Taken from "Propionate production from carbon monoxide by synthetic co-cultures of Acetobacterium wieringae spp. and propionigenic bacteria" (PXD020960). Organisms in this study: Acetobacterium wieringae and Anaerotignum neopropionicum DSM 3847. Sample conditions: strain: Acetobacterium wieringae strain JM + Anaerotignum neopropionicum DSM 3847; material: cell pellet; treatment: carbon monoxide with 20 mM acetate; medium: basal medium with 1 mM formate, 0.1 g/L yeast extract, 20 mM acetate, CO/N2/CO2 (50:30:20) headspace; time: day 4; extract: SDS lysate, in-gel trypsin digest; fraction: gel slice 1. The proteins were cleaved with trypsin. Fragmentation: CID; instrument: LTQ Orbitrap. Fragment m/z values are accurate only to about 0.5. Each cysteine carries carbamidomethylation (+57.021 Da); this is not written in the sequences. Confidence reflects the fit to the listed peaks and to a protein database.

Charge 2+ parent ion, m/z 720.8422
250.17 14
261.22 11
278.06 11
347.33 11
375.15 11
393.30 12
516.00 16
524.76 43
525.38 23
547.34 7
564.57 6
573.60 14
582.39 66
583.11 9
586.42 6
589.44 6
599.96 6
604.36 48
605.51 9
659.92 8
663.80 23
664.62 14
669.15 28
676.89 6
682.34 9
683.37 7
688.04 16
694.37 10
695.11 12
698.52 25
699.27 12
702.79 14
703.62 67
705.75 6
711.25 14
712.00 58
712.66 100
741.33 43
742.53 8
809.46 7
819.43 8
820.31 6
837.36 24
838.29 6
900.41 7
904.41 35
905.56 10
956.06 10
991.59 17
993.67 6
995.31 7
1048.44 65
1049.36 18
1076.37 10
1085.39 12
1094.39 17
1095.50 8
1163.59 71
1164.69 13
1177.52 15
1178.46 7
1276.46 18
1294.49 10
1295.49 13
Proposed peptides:
1) NYDGSYHGTVTVK, almost certain
Modified residues: none | Molecular formula: C63H93N17O22 | Calculated mass: 1439.6681 Da | Precursor error: +1.2 ppm | Backbone bonds with an ion: 11 of 12 | Taxon: Acetobacterium wieringae
Marked peaks:
250.17 14 a2
261.22 11 b2-17
278.06 11 b2
347.33 11 y3
375.15 11 b3-18
393.30 12 b3
516.00 16 ?
524.76 43 y10(2+)
525.38 23 ?
547.34 7 y5
564.57 6 ?
573.60 14 ?
582.39 66 y11(2+)
583.11 9 ?
586.42 6 y6-18
589.44 6 ?
599.96 6 ?
604.36 48 y6
605.51 9 y6 M+1
659.92 8 ?
663.80 23 y12(2+)
664.62 14 ?
669.15 28 ?
676.89 6 ?
682.34 9 b6-18
683.37 7 ?
688.04 16 ?
694.37 10 ?
695.11 12 ?
698.52 25 ?
699.27 12 ?
702.79 14 ?
703.62 67 ?
705.75 6 ?
711.25 14 ?
712.00 58 parent-18(2+)
712.66 100 parent-17(2+)
741.33 43 y7
742.53 8 ?
809.46 7 ?
819.43 8 b7-18
820.31 6 ?
837.36 24 b7
838.29 6 b7 M+1
900.41 7 ?
904.41 35 y8
905.56 10 y8 M+1
956.06 10 ?
991.59 17 y9
993.67 6 ?
995.31 7 b9
1048.44 65 y10
1049.36 18 y10 M+1
1076.37 10 b10-18
1085.39 12 ?
1094.39 17 b10
1095.50 8 b10 M+1
1163.59 71 y11
1164.69 13 y11 M+1
1177.52 15 b11-18
1178.46 7 ?
1276.46 18 b12-18
1294.49 10 b12
1295.49 13 ?